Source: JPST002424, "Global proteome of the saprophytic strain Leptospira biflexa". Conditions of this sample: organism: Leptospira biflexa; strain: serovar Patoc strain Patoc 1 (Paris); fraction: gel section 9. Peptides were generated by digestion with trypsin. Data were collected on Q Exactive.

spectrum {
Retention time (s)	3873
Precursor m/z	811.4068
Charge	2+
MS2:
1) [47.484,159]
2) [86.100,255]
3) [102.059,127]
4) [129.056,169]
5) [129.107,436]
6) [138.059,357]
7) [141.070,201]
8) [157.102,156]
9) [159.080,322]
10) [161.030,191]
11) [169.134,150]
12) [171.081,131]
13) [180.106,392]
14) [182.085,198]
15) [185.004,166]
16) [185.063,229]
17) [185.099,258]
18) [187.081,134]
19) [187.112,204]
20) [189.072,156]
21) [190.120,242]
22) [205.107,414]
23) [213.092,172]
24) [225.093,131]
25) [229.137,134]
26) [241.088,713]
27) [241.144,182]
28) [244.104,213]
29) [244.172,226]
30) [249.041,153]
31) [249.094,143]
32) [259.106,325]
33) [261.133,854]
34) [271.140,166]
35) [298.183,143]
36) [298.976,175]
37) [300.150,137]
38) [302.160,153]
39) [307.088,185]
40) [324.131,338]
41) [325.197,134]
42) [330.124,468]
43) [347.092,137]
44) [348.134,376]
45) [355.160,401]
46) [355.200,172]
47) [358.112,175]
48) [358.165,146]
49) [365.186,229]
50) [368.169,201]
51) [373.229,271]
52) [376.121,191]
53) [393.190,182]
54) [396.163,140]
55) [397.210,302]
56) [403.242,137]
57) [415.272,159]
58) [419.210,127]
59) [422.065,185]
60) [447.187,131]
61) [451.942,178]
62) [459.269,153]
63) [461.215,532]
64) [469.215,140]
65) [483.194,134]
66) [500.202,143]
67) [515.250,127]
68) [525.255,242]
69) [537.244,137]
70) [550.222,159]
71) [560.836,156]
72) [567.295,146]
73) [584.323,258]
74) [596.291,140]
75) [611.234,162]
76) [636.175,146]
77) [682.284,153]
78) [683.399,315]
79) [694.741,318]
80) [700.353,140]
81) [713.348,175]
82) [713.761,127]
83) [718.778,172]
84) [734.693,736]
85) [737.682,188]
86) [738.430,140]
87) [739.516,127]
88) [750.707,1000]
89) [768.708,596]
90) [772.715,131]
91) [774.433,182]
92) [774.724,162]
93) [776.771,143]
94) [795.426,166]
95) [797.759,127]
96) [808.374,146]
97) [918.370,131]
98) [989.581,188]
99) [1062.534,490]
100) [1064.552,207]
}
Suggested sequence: LM[+15.9949]EAVDTYVPNPTR (0.90)
Modifications: oxidation on M2
Chemical formula: C70H112N18O24S
Calculated mass: 1620.7818 Da
Mass error: +10.7 ppm
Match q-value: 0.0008
Measured neutral mass: 1620.799 Da
Peak annotations: imm(L/I) = 86.10, imm(E) = 102.06, b2 = 261.13, y3 = 373.23, b4-CH4SO = 397.21, b4 = 461.22, y5-NH3 = 567.30, y5 = 584.32, y6 = 683.40, y9 = 1062.53